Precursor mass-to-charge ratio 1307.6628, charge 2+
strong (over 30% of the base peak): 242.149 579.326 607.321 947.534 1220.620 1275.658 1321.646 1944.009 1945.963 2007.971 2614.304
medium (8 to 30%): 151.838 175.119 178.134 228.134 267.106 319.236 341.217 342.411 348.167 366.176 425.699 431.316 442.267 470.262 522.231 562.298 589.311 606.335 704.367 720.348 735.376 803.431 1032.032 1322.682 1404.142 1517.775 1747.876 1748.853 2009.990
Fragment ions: 175.12 y(1) | 606.34 y(4) | 735.38 y(5) | 947.53 y(7) | 1220.62 y(10) | 2007.97 y(17) | 242.15 b(2) | 341.22 b(3) | 470.26 b(4) | 607.32 b(5) | 704.37 b(6) | 803.43 b(7) | 1747.88 y(15)-CH4SO | 1944.01 y(17)-CH4SO | 589.31 b(5)-H2O | 1275.66 b(11)-H2O | 442.27 a(4) | 579.33 a(5) | 2614.30 prec | 228.13 internal QV | 267.11 internal EH | 348.17 internal VEH-H2O | 366.18 internal VEH
Hits:
1) LQVEHPVTEM(ox)ITGTDLVEW(kyn)QLR, 85%
Calculated monoisotopic mass: 2613.3109 Da | Mass error: +0.1 ppm | Matched intensity: 74% | From protein: Methylcrotonoyl-CoA carboxylase subunit alpha, mitochondrial (MCCC1, Q96RQ3) | Position in protein: 340-361 | Protein's organism: Homo sapiens

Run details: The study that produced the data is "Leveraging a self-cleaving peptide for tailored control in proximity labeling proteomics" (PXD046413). Taxonomy: Homo sapiens. The proteins underwent trypsin digestion. Instrument of acquisition: Q Exactive HF. Fragment peaks have been charge-reduced to 1+ wherever their charge could be determined.